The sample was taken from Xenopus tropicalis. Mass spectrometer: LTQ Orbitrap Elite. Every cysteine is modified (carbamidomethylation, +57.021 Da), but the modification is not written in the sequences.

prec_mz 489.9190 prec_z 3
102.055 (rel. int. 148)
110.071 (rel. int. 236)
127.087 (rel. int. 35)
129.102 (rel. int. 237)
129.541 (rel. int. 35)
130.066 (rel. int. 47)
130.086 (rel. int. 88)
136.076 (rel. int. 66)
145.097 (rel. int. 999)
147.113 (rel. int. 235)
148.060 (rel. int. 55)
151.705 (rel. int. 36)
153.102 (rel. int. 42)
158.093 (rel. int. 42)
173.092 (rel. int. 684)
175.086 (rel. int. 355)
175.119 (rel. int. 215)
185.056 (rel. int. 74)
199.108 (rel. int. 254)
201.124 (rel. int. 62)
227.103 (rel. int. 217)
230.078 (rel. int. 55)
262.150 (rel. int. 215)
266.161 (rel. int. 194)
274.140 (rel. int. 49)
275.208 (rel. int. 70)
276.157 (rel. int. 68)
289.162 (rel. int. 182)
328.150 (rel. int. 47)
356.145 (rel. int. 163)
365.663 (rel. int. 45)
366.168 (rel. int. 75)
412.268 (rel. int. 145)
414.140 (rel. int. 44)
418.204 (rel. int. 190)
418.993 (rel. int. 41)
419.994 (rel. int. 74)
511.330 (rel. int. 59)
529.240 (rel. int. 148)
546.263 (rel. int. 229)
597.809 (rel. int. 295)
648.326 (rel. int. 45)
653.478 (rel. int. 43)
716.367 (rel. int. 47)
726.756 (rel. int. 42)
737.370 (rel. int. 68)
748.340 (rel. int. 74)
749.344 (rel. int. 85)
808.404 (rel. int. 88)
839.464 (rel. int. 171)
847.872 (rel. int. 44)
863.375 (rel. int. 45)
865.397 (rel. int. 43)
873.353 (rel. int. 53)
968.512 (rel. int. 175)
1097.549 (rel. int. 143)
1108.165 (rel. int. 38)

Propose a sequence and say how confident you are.
TATPEQ[+0.9840]AQEVHKK, probability 95%

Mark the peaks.
102.055 is immonium E | 110.071 is immonium H | 129.102 is y1-H2O | 130.086 is y1-NH3 | 145.097 is a2 | 147.113 is y1 | 173.092 is b2 | 199.108 is int. TP | 227.103 is int. PE | 266.161 is int. HK | 274.140 is b3 | 275.208 is y2 | 328.150 is int. TPE | 356.145 is int. PEQ[+0.9840] | 412.268 is y3 | 511.330 is y4 | 597.809 is y10++ | 648.326 is y11++ | 839.464 is y7 | 968.512 is y8 | 1097.549 is y9

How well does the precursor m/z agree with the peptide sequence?
Calc. m/z 489.9195, error -0.9 ppm.